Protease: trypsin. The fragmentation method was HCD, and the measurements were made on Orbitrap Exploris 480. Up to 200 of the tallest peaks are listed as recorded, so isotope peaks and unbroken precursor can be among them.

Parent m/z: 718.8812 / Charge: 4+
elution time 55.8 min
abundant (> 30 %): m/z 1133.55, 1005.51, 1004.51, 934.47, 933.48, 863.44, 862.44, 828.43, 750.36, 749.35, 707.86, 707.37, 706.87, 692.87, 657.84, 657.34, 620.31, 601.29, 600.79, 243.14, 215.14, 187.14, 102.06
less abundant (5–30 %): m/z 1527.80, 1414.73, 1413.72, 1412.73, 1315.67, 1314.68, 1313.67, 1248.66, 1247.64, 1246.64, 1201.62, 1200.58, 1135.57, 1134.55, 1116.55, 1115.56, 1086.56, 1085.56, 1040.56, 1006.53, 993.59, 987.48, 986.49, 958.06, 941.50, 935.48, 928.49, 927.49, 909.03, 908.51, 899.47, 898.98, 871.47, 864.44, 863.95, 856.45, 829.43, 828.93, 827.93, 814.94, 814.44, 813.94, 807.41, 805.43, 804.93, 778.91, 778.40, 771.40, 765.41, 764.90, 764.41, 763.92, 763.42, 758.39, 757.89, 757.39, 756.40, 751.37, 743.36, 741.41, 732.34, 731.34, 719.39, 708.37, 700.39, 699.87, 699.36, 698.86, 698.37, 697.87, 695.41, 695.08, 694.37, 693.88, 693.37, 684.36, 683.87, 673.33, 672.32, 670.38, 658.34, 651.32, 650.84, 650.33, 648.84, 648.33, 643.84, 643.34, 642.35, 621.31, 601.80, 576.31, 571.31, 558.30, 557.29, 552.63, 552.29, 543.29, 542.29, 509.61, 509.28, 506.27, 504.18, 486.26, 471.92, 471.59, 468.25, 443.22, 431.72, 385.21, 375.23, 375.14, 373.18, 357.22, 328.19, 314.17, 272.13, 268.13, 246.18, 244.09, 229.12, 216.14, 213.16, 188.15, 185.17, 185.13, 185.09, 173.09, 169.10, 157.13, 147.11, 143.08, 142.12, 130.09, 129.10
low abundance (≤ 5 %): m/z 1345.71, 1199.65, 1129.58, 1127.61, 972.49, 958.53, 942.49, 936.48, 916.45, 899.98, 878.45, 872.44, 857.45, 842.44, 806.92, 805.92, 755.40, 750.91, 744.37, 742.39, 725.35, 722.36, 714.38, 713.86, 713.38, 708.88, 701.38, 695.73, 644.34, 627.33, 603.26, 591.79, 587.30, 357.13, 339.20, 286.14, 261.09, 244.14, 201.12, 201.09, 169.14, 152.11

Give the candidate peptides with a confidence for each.
ITPSTSLADAKDVDLVIEAAIENMEVK
Est. probability: 98%

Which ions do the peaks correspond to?
215.14 (b2); 749.35 (y6); 862.44 (y7); 187.14 (a2); 933.48 (y8); 1004.51 (y9); 863.44 (y7 13C); 1133.55 (y10); 620.31 (y5); 707.86 (b14²⁺); 243.14 (int IE); 934.47 (y8 13C); 1005.51 (y9 13C); 750.36 (y6 13C); 102.06 (E immonium); 1134.55 (y10 13C); 764.41 (b15²⁺); 813.94 (b16²⁺); 1246.64 (y11); 147.11 (y1); 708.37 (b14²⁺ 13C); 557.29 (int PSTSLA); 621.31 (y5 13C); 935.48 (y8 13C2); 764.90 (b15²⁺ 13C); 1247.64 (y11 13C); 814.44 (b16²⁺ 13C); 1006.53 (y9 13C2); 864.44 (y7 13C2); 314.17 (int IEA); 246.18 (y2); 129.10 (y1-H2O); 431.72 (y7²⁺); 486.26 (int PSTSL); 357.22 (y3-H2O); 185.17 (int LV-CO); 751.37 (y6 13C2); 698.86 (b14-H2O²⁺); 506.27 (y4); 731.34 (y6-H2O); 130.09 (y1-NH3); 213.16 (int LV); 987.48 (y9-NH3); 375.23 (y3); 986.49 (y9-H2O); 504.18 (int ENME); 385.21 (int IEAA); 804.93 (b16-H2O²⁺); 814.94 (b16²⁺ 13C2); 188.15 (a2 13C); 185.09 (int PS); 765.41 (b15²⁺ 13C2); 157.13 (int LA-CO); 216.14 (b2 13C); 732.34 (y6-H2O 13C); 375.14 (int ENM); 1527.80 (b15); 244.09 (int EN); 373.18 (int PSTS); 268.13 (int TPS-H2O); 328.19 (int VDL); 143.08 (int AA); 443.22 (int DVDL); 185.13 (int LA); 229.12 (int DL); 173.09 (int EA-CO); 699.36 (b14-H2O²⁺ 13C); 700.39 (b7); 272.13 (int EAA); 558.30 (int PSTSLA 13C); 699.87 (b14-H2O²⁺ 13C2); 805.43 (b16-H2O²⁺ 13C); 916.45 (y8-NH3); 805.92 (b16-H2O²⁺ 13C2); 755.40 (b15-H2O²⁺); 1345.71 (y12); 201.12 (int SL); 357.13 (int ENM-H2O); 244.14 (int IE 13C); 286.14 (int TPS); 936.48 (y8 13C3); 261.09 (int ME); 201.09 (int EA); 708.88 (b14²⁺ 13C2); 587.30 (b6)